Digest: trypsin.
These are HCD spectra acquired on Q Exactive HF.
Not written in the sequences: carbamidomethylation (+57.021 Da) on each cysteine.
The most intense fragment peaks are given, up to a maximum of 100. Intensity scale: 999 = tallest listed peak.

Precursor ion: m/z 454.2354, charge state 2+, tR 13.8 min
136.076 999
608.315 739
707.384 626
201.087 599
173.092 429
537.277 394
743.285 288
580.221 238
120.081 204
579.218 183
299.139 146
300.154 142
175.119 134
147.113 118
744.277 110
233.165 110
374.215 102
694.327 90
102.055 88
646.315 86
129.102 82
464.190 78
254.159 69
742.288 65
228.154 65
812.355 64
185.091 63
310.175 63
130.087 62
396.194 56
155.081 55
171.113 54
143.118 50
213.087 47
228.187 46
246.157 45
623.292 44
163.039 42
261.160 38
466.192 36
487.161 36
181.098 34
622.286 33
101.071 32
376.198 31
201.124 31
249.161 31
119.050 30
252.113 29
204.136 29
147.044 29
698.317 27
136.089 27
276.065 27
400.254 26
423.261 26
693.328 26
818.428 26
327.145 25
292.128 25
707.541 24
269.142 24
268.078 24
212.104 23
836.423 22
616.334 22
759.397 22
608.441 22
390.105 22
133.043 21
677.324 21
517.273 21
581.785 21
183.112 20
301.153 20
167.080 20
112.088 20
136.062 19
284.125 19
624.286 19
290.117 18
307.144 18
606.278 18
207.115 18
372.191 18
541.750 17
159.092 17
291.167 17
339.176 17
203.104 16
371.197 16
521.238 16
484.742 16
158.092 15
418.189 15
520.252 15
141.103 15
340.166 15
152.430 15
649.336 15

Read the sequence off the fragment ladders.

The precursor, m/z 454.2354 with charge state 2+, has neutral mass 906.456 Da.

Beginning at water plus a proton (19.018), read the y ions from the C-terminus:
y1 175.119: +156.101 = R
y2 246.157: +71.038 = A
y3 374.215: +128.058 = Q
y4 537.277: +163.062 = Y
y5 608.315: +71.038 = A
y6 707.384: +99.069 = V
y7 836.423: +129.039 = E
Step from the last y ion to MH+: 71.04 = A

b series (read from the N-terminus; start 1.007, a proton):
b2 201.087: +200.080 = a gap, perhaps A + E
b3 300.154: +99.067 = V
b4 371.197: +71.043 = A

We match the spectrum to AEVAYQAR, calculated mass 906.456 Da.

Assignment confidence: almost certain
Ions assigned:
| m/z | ion |
|---|---|
| 101.071 | Imm-Q |
| 102.055 | Imm-E |
| 112.088 | Imm-R-NH3 |
| 136.076 | Imm-Y |
| 143.118 | internal-VA-CO |
| 158.092 | y1-NH3 |
| 171.113 | internal-VA |
| 173.092 | a2 |
| 175.119 | y1 |
| 201.087 | b2 |
| 246.157 | y2 |
| 269.142 | y4++ |
| 292.128 | internal-YQ |
| 300.154 | b3 |
| 371.197 | b4 |
| 374.215 | y3 |
| 520.252 | y4-NH3 |
| 537.277 | y4 |
| 608.315 | y5 |
| 707.384 | y6 |
| 818.428 | y7-H2O |
| 836.423 | y7 |
Apparently also in the isolation window: DPATDQMK (2+, m/z 453.21): y1 147.113, b2 213.087, b3 284.125, y4 521.238, y5 622.286, y6 693.328